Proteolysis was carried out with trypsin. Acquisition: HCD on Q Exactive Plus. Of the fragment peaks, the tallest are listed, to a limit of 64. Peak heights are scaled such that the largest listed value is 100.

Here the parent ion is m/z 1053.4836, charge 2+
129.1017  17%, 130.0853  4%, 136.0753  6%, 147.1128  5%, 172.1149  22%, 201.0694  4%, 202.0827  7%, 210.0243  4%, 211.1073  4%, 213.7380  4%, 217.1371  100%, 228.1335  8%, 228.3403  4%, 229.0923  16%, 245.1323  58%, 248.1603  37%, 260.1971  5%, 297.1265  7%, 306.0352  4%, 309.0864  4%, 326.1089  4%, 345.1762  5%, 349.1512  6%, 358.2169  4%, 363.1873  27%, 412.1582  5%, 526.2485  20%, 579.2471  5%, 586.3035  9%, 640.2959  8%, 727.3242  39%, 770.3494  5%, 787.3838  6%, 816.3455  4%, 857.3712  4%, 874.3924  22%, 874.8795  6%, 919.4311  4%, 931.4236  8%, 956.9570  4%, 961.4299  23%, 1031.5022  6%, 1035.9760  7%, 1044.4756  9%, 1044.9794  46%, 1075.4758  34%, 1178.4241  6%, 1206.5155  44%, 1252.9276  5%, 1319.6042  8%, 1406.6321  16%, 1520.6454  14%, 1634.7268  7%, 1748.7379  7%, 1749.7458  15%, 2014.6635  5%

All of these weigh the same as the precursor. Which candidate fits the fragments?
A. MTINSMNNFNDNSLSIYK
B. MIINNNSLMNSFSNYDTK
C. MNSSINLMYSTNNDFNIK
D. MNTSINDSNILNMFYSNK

The answer is B, MIINNNSLMNSFSNYDTK. Totals of matched b and y ions: 1 for A, 22 for B, 3 for C and 1 for D.

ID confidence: 99%
Fragment ions:
217.1371 a2
245.1323 b2
1044.9794 parent-NH3 2+
1206.5155 y10
727.3242 y6
248.1603 y2
1075.4758 y9
363.1873 y3
961.4299 y8
874.3924 y7
526.2485 y4
129.1017 y1-H2O
1406.6321 y12
229.0923 NN internal
1520.6454 y13
1044.4756 parent-H2O 2+
586.3035 b5
931.4236 y16 2+
228.1335 IN internal
640.2959 y5
1319.6042 y11
202.0827 NS internal
1634.7268 y14
1748.7379 y15
1031.5022 b9
787.3838 b7
874.8795 y15 2+
349.1512 NSF internal
136.0753 immonium Y
147.1128 y1
770.3494 b7-NH3
345.1762 y3-H2O
857.3712 y7-NH3
358.2169 b3
130.0853 y1-NH3